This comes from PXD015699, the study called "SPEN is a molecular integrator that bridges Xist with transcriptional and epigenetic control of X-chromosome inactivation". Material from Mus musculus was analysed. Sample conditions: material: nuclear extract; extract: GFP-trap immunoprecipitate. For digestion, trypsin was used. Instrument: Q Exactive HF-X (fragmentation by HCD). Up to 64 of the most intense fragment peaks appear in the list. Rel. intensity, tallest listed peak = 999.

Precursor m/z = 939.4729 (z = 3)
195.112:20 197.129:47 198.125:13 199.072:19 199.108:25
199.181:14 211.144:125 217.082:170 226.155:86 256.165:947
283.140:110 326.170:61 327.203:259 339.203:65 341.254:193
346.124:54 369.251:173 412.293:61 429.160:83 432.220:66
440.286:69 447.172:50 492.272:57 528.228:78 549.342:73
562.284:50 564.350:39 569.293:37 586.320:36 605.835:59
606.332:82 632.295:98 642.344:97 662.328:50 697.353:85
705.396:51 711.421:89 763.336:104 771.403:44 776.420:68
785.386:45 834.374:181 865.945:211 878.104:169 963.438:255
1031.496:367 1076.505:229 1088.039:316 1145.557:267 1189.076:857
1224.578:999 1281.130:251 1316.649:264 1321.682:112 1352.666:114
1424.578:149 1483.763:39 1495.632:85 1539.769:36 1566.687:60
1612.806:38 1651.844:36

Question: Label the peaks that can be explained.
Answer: y(3) = 432.220, y(5) = 632.295, y(6) = 763.336, y(7) = 834.374, y(9) = 1076.505, y(14) 2+ = 865.945, y(17) 2+ = 1031.496, y(18) 2+ = 1088.039, y(19) 2+ = 1145.557, y(20) 2+ = 1189.076, y(21) 2+ = 1224.578, y(22) 2+ = 1281.130, y(23) 2+ = 1316.649, y(23) 3+ = 878.104, b(3) = 256.165, b(4) = 369.251, b(5) = 440.286, b(7) = 642.344, b(14) = 1483.763, b(15) = 1612.806, a(4) = 341.254, a(5) = 412.293, internal SE-H2O = 199.072, internal SE = 217.082, internal AALA = 327.203

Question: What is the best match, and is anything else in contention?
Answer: LAALASDISEDRLQEKIEAMAEQER 0.99